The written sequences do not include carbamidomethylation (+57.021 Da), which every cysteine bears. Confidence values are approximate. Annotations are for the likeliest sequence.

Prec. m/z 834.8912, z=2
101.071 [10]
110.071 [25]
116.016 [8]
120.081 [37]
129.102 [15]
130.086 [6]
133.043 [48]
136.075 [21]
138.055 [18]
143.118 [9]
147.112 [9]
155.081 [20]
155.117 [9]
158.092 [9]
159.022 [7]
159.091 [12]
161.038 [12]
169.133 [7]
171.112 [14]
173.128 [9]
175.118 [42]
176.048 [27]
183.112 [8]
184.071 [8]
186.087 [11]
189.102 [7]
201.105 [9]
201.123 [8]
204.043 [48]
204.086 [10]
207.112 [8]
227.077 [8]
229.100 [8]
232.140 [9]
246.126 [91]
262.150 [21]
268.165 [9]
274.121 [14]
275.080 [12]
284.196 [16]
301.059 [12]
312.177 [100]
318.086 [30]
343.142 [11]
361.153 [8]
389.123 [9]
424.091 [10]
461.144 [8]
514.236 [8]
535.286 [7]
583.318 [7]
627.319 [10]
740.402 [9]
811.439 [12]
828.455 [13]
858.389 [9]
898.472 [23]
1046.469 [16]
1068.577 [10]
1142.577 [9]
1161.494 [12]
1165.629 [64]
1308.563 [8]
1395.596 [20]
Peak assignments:
110.071	Imm-H
133.043	Imm-C(cam)
143.118	GL-CO internal
155.081	PG internal
158.092	y1-NH3
171.112	GL internal
173.128	LS-CO internal
175.118	y1
176.048	a1
183.112	LS-H2O internal
186.087	NA internal
201.123	LS internal
204.043	b1
268.165	PGL internal
301.059	b2-NH3
312.177	y2
318.086	b2
389.123	b3
514.236	y4
583.318	y11^2
627.319	y5
740.402	y6
811.439	y7
898.472	y8
1068.577	y10
1165.629	y11
Possible peptides:
1) [+43.0058]-CNADPGLSALLSDHR (85%)
Mods: carbamylation on the N-terminus
Monoisotopic mass: 1667.7686 Da
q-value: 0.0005
Protein match: Hemopexin (Hpx, P20059)
Location: 255-269

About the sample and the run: Taxonomy: Rattus norvegicus. The sample: method: nanoLC-MS/MS, data-dependent acquisition, label-free. The digestion used trypsin.